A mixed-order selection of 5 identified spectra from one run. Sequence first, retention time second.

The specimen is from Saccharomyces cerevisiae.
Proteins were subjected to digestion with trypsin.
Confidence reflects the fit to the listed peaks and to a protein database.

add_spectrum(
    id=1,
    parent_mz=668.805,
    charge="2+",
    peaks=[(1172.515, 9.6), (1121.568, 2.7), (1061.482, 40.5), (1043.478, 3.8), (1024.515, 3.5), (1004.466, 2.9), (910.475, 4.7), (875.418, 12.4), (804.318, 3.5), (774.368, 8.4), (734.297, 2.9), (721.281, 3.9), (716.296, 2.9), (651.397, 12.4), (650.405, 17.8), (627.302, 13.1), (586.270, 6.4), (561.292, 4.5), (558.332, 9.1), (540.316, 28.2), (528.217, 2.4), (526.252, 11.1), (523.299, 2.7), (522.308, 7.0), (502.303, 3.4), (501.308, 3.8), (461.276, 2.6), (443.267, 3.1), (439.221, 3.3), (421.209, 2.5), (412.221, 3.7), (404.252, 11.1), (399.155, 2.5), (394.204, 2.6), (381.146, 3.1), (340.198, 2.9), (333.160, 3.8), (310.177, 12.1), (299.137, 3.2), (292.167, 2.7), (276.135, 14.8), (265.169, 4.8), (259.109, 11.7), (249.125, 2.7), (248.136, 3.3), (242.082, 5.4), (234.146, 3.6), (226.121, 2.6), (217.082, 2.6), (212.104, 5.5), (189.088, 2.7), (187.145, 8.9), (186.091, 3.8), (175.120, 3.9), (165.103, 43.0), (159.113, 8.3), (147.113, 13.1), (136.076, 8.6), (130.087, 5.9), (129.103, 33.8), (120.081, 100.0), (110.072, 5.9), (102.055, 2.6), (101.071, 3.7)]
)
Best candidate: FQGETFTSEYK
Confidence: very strong
Other candidates: none in contention
Explained peaks: 101.071 imm(Q); 102.055 imm(E); 120.081 imm(F); 129.103 y1-H2O+; 130.087 y1-NH3+; 136.076 imm(Y); 147.113 y1+; 189.088 int TS; 217.082 int SE; 249.125 int TF; 259.109 b2-NH3+; 276.135 b2+; 292.167 y2-H2O+; 310.177 y2+; 333.160 b3+; 421.209 y3-H2O+; 439.221 y3+; 526.252 y4+; 586.270 y10-H2O++; 627.302 y5+; 774.368 y6+; 875.418 y7+; 1004.466 y8+; 1043.478 y9-H2O+; 1061.482 y9+; 1172.515 y10-NH3+
Recorded at 31.9 min

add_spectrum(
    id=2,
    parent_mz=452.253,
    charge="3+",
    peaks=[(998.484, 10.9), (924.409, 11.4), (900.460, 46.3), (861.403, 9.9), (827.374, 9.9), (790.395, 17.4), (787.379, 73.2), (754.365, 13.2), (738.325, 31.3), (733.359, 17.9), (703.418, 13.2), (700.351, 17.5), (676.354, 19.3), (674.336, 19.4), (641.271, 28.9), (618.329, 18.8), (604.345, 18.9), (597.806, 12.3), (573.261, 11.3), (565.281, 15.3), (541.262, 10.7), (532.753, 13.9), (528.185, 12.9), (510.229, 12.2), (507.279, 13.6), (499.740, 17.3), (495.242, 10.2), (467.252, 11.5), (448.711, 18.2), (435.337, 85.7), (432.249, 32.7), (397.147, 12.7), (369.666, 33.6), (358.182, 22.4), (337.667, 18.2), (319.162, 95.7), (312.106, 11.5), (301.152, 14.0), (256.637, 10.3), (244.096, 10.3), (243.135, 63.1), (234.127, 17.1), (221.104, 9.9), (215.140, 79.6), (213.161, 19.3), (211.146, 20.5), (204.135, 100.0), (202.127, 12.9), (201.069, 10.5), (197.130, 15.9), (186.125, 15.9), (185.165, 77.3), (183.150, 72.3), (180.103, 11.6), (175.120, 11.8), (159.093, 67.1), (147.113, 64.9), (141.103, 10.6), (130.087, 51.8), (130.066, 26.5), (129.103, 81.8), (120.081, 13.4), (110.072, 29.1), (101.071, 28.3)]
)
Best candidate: VLEILSGHDMIK
Confidence: very strong
Other candidates: none in contention
Explained peaks: 110.072 imm(H); 129.103 y1-H2O+; 130.087 y1-NH3+; 147.113 y1+; 185.165 a2+; 213.161 b2+; 397.147 int SGHD; 507.279 y9++; 700.351 y6+; 787.379 y7+; 900.460 y8+
Recorded at 47.8 min

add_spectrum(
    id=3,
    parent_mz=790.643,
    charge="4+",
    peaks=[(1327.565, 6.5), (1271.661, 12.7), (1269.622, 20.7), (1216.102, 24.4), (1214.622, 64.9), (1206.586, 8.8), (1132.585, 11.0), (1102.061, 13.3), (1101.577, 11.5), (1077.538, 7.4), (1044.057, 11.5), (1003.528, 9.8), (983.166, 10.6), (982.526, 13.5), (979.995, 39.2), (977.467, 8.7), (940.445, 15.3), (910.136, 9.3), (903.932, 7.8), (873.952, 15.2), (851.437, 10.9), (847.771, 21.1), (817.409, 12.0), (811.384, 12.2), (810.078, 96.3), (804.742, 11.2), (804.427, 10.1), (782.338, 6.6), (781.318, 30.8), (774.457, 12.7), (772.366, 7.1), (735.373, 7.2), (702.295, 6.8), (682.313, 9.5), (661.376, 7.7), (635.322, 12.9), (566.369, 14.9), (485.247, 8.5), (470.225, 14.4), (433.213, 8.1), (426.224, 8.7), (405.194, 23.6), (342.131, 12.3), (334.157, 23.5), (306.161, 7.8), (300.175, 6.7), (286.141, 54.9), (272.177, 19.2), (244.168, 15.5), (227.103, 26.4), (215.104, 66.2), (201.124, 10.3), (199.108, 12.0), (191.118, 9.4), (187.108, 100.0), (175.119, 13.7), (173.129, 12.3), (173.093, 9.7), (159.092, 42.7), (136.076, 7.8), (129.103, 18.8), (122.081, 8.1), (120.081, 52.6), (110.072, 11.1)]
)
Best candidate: DVAFWLPEDKPDIHQVHENDLMEIIR
Confidence: very strong
Other candidates: none in contention
Explained peaks: 110.072 imm(H); 120.081 imm(F); 159.092 imm(W); 175.119 y1+; 187.108 a2+; 199.108 int PE-CO; 215.104 b2+; 227.103 int PE; 272.177 int WL-CO; 286.141 b3+; 300.175 int WL; 306.161 int FW-CO; 334.157 int FW; 342.131 int PED; 405.194 int AFW; 433.213 b4+; 470.225 int PEDK; 635.322 y10++; 661.376 y5+; 682.313 int PEDKPD; 774.457 y6+; 810.078 y20+++; 817.409 y13++; 847.771 y21+++; 873.952 y14++; 940.445 b8-H2O+; 979.995 y16++; 1003.528 y8+; 1044.057 y17++; 1132.585 y9+; 1214.622 y20++; 1269.622 y10+
Recorded at 72.7 min

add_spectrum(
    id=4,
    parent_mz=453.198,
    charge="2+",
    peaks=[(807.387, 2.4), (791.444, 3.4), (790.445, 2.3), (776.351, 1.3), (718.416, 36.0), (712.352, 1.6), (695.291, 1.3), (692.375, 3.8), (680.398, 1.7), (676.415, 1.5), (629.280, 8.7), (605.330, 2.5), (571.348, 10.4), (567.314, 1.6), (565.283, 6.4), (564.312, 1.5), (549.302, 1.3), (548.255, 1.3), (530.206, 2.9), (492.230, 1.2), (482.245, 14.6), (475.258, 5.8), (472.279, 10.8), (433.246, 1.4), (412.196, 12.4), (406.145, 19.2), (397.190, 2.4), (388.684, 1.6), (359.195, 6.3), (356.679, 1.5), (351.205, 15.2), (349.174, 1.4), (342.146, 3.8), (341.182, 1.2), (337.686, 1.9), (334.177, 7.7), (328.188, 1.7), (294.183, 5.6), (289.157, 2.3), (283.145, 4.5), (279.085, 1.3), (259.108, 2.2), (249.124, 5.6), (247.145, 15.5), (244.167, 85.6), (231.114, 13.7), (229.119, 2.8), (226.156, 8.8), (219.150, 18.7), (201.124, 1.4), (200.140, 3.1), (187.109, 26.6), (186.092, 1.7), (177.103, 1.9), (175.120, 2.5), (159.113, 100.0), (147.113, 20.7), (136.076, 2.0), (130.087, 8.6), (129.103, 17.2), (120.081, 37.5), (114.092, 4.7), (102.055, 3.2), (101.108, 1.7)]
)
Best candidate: EFM[+15.9949]MGFK
Confidence: very strong
Other candidates: none in contention
Explained peaks: 101.108 imm(K); 102.055 a1+; 120.081 imm(F); 129.103 y1-H2O+; 130.087 y1-NH3+; 147.113 y1+; 249.124 a2+; 259.108 b2-H2O+; 294.183 y2+; 334.177 y3-NH3+; 351.205 y3+; 406.145 b3-H2O+; 482.245 y4+; 565.283 y5-CH4SO+; 629.280 y5+; 695.291 b6-CH4SO+; 712.352 y6-CH4SO+; 776.351 y6+
Recorded at 41.6 min

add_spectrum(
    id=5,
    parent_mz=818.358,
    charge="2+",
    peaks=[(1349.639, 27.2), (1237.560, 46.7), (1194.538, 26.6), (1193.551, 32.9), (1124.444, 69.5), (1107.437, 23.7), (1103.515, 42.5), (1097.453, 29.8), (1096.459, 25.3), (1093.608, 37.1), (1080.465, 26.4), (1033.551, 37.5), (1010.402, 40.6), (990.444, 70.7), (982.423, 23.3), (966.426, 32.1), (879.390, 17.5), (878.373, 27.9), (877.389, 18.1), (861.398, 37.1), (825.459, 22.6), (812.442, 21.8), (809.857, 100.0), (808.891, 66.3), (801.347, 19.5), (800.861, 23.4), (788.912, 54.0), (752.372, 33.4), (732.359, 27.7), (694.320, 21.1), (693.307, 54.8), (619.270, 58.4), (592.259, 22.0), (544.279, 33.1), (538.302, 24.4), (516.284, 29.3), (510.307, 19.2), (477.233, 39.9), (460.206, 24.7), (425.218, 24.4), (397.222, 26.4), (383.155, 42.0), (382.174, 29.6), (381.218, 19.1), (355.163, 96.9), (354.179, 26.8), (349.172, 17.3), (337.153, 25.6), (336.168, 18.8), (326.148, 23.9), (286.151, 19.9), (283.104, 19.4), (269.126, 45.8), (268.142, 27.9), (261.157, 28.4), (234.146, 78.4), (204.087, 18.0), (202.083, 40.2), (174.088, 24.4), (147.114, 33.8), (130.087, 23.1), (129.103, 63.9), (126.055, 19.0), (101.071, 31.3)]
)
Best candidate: NSDDTLEEINEDNK
Confidence: strong
Other candidates: none in contention
Explained peaks: 129.103 y1-H2O+; 130.087 y1-NH3+; 147.114 y1+; 174.088 a2+; 202.083 b2+; 261.157 y2+; 619.270 y5+; 732.359 y6+; 861.398 y7+; 990.444 y8+; 1103.515 y9+
Recorded at 27.8 min